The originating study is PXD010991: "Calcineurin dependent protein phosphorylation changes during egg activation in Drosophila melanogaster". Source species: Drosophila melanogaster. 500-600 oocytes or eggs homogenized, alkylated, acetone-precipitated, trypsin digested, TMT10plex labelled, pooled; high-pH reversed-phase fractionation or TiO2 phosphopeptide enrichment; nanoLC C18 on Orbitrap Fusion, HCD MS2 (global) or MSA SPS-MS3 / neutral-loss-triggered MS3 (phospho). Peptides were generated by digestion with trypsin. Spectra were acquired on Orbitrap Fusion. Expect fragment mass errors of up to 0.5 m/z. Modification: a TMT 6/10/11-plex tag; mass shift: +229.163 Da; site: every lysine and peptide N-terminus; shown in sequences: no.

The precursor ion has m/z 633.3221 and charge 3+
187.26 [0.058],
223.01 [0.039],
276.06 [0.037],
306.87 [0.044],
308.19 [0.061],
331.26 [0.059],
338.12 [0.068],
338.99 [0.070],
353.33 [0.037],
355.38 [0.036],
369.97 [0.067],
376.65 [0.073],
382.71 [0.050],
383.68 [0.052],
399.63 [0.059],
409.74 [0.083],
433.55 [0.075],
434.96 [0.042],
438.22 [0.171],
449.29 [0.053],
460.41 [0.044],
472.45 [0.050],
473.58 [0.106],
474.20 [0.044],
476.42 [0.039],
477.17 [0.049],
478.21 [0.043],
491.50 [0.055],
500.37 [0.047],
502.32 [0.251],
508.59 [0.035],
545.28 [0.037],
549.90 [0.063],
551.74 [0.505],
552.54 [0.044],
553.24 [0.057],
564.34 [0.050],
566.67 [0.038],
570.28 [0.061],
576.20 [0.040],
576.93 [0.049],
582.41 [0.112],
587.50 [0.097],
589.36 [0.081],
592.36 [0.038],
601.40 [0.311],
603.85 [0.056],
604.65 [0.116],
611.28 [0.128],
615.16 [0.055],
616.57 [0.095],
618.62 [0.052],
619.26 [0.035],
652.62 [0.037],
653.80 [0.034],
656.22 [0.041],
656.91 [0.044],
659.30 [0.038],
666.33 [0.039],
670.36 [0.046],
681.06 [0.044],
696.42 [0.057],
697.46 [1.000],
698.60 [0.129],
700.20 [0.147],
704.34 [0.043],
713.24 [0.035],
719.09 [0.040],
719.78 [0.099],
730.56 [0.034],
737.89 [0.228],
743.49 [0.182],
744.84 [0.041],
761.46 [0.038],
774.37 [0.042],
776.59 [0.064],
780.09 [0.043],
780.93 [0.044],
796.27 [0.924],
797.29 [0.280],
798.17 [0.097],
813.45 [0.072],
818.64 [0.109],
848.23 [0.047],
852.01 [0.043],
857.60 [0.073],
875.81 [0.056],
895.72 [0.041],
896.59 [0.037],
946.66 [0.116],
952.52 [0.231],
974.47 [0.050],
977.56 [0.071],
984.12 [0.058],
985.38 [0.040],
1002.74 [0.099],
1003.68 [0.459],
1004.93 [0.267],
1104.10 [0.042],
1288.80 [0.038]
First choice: NFIDVGAGVVDEDYR
ID confidence: 99%
Modifications: only the fixed ones
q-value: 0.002
Protein match: Deoxyuridine 5'-triphosphate nucleotidohydrolase (dUTPase, Q9V3I1)
Position in protein: 88-102
Organism: Drosophila melanogaster
Residues whose order the peaks leave open: N1-F2, D4-V5, G6-A7, E12-R15
Peak assignments: y5 at 697.46, b9++ at 551.74, b8 at 1003.68, b10++ at 601.40, b8++ at 502.32, y8 at 952.52, y5 iso1 at 698.60, b3 at 604.65, b7 at 946.66, y4 at 582.41, b5 at 818.64, b3-NH3 at 587.50, b6-H2O at 857.60, b2 at 491.50, y4-H2O at 564.34